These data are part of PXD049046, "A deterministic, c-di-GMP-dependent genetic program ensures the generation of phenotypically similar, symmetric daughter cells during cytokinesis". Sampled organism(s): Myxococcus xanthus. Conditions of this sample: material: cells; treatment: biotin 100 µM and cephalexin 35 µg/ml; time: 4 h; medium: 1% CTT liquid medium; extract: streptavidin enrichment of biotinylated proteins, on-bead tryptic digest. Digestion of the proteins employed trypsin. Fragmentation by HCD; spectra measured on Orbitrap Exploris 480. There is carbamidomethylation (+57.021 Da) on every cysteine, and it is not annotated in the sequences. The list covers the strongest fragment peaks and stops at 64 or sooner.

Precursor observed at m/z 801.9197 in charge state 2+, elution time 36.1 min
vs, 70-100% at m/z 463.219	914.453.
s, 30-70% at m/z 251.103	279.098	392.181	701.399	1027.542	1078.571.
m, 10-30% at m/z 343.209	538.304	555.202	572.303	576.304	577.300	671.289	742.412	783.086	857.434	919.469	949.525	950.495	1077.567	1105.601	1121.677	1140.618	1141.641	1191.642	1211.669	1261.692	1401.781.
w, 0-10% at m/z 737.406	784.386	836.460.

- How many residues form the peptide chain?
  Its length is 15 residues.

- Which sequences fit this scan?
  {"DYLALIGDAVDNVPK": "secure"}

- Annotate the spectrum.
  {"572.303": "y5", "742.412": "y7", "857.434": "y8", "914.453": "y9", "1027.542": "y10", "1140.618": "y11", "1211.669": "y12", "279.098": "b2", "392.181": "b3", "463.219": "b4", "576.304": "b5", "251.103": "a2"}

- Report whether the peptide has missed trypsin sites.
  There are none.

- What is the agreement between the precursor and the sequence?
  The error is -3.3 ppm, given a calculated m/z of 801.9223.